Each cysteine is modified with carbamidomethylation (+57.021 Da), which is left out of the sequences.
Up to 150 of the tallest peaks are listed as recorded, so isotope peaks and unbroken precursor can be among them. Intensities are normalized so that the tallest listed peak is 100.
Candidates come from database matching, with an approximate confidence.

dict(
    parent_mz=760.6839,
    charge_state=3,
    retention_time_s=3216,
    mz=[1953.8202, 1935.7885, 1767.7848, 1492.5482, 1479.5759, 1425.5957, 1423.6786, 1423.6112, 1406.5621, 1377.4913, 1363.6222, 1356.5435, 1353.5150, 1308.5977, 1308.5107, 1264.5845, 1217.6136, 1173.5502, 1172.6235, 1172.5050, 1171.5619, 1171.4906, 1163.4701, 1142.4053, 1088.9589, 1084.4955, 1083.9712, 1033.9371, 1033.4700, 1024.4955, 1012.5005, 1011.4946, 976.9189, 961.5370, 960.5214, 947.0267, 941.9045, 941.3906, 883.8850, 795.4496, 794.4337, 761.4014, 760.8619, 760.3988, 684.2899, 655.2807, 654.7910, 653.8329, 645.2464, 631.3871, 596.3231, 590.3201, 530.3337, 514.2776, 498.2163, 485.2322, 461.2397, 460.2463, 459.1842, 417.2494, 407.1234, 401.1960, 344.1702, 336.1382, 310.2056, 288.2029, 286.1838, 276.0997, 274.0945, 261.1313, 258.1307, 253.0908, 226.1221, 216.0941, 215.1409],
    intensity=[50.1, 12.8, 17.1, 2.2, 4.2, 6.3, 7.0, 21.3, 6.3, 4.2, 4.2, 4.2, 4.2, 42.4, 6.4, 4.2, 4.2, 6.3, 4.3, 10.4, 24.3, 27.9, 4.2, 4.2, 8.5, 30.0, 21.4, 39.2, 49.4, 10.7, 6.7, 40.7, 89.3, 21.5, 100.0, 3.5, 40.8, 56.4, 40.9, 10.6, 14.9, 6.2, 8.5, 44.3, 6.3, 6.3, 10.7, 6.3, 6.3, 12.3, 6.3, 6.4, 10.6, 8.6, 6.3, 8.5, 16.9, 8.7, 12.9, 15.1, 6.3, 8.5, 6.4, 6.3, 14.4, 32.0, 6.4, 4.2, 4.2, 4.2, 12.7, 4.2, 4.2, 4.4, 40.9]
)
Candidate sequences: {"LTIADSQQDHCGCYTLELR": "99%"}
Modified residues: only the fixed ones
Theoretical neutral mass: 2279.0311 Da
Precursor error: -0.5 ppm
Backbone bonds with an ion: 13 of 18
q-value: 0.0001
Observed mass: 2279.030 Da
Residues the ladder does not order: S6-Q8, H10-C11, G12-C13, L18-R19
Assigned peaks: {"288.2029": "y2", "417.2494": "y3", "530.3337": "y4", "631.3871": "y5", "794.4337": "y6", "1011.4946": "y8", "1308.5977": "y10", "654.7910": "y10^2+", "1423.6112": "y11", "883.8850": "y14^2+", "941.3906": "y15^2+", "976.9189": "y16^2+", "1033.4700": "y17^2+", "1083.9712": "y18^2+", "215.1409": "b2", "514.2776": "b5", "1406.5621": "y11-17", "1935.7885": "y16-17", "655.2807": "b12-17^2+", "459.1842": "int DSQQ", "1012.5005": "y8 isotope"}

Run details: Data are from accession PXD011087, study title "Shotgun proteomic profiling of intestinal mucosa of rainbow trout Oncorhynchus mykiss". The sample under study is from Oncorhynchus mykiss. The peptides result from digestion with trypsin. Spectra were acquired on TripleTOF 5600.